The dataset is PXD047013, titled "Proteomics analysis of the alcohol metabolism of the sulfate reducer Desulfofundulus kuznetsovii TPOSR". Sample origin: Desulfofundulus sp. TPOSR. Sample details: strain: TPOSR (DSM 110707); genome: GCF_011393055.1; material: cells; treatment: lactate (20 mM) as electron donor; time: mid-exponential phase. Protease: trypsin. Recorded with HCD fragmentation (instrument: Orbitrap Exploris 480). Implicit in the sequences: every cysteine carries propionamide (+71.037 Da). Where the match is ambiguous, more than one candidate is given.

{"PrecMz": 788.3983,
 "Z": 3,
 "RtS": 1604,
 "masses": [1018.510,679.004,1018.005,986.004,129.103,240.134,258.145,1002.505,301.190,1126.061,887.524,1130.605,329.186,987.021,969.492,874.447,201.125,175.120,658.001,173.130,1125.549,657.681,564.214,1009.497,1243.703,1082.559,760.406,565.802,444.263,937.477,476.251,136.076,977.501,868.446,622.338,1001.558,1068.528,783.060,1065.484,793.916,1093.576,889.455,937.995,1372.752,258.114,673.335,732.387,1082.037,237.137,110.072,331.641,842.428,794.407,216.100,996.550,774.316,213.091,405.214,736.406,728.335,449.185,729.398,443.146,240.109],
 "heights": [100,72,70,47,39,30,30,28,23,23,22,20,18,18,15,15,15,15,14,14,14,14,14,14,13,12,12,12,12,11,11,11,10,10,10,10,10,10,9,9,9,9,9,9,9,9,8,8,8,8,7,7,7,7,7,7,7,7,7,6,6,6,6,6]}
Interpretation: ISGAPGM[Oxidation]FDVQ[Deamidated]IKQNGNLATER, probability 70% or ISGAP[Oxidation]GMFDVQ[Deamidated]IKQNGNLATER, probability 25%
Observed mass: 2362.173 Da
Annotation (best match): 173.13 a2; 175.12 y1; 201.13 b2; 216.10 internal SGA; 240.13 b3-H2O; 258.15 b3; 301.19 a4; 329.19 b4; 405.21 y3; 476.25 y4; 564.21 internal PGM[Oxidation]FD; 565.80 y10++; 622.34 y11++; 736.41 y13++; 760.41 y7; 793.92 y14++; 874.45 y8; 937.48 y17-CH4SO++; 969.49 y17++; 986.00 y18-CH4SO++; 1002.51 y9; 1009.50 y18-NH3++; 1018.01 y18++; 1018.51 y18++ M+1; 1082.04 y20++; 1125.55 y21++; 1130.61 y10; 1243.70 y11; 1372.75 y12